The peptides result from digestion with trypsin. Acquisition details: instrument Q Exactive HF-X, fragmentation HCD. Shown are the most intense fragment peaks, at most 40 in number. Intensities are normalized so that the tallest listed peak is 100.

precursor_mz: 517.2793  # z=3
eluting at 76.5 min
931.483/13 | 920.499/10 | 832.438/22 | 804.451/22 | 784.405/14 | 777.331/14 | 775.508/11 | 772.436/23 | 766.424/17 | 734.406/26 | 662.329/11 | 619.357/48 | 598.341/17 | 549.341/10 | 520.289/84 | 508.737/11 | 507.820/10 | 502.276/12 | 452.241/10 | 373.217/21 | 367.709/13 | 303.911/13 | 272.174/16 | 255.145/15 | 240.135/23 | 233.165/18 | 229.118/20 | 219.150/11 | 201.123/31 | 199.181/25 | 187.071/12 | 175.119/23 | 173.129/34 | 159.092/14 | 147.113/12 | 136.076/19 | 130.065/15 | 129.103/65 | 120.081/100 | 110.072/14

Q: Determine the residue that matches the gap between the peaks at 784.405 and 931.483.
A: The distance between the peaks is 147.078, which fits the residue mass of phenylalanine (F), 147.068.

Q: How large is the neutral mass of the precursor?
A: Computed: 1548.816 Da. Method: (m/z − 1.00728) × 3.

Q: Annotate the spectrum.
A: imm. F 120.081; y1+ 175.119; a2+ 199.181; y2-NH3+ 255.145; y2+ 272.174; y3+ 373.217; y8-NH3++ 452.241; y4-H2O+ 502.276; y4+ 520.289; y5+ 619.357; y11++ 662.329; y6+ 766.424; b7+ 784.405; y8+ 920.499; b8+ 931.483

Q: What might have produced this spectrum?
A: LLKDC[+57.0215]PGFVFTPR (prob. 0.99)

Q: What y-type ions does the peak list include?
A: y1, y2, y3, y4, y5, y6, y8 and y11.

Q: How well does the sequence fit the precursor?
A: Calculated m/z: 517.2780; error: +2.4 ppm.